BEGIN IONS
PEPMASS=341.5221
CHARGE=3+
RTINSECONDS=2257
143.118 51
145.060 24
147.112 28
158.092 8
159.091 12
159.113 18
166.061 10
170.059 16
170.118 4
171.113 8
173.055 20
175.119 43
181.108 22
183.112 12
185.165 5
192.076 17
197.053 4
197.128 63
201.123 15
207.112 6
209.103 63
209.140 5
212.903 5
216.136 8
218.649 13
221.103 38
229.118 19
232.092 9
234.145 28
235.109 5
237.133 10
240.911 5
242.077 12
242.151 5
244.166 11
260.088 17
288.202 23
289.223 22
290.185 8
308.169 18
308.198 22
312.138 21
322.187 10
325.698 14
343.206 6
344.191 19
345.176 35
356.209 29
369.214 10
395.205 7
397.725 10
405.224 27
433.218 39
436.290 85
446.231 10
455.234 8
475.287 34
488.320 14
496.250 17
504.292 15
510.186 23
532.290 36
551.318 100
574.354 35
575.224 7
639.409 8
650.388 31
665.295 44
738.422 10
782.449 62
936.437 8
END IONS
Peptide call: LDGSVDFK[+14.0157]K (prob. 80%); or LDGSVDFKK[+14.0157] (prob. 10%)
The peaks do not settle the modification site.
Protein match: Fibrinogen gamma chain (FGG, P02679)
Protein positions: 224-232
Protein's organism: Homo sapiens
Measured neutral mass: 1021.544 Da
Explained peaks (first sequence):
* 147.112 = y1
* 201.123 = a2
* 218.649 = y3^2
* 229.118 = b2
* 242.077 = internal DGS-H2O
* 260.088 = internal DGS
* 289.223 = y2
* 325.698 = y5^2
* 369.214 = y6^2
* 397.725 = y7^2
* 436.290 = y3
* 446.231 = y8-H2O^2
* 455.234 = y8^2
* 551.318 = y4
* 650.388 = y5

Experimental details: Source species: Homo sapiens. Sample details: material: kidney allograft glomeruli (laser-microdissected, FFPE). Digestion was done with trypsin. Recorded on Q Exactive.